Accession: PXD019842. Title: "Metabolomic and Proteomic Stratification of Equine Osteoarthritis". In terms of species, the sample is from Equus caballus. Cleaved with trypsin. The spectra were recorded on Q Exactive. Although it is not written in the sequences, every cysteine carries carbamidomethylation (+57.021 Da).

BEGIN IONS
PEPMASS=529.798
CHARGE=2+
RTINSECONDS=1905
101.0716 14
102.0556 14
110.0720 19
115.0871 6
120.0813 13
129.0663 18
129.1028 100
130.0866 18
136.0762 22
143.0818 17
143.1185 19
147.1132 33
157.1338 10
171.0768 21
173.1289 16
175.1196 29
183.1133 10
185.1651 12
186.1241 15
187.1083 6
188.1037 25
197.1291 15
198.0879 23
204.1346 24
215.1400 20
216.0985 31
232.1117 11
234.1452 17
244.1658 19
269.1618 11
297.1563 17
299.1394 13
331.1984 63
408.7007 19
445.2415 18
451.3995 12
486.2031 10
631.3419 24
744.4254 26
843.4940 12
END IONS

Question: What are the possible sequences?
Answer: NTVISVNPSK (99%)

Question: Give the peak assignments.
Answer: 129.1028: y1-H2O | 331.1984: y3 | 147.1132: y1 | 216.0985: b2 | 744.4254: y7 | 188.1037: a2 | 631.3419: y6 | 198.0879: b2-H2O | 130.0866: y1-NH3 | 445.2415: y4 | 297.1563: b3-H2O | 234.1452: y2 | 843.4940: y8

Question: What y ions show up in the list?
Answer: y1, y2, y3, y4, y6, y7 and y8.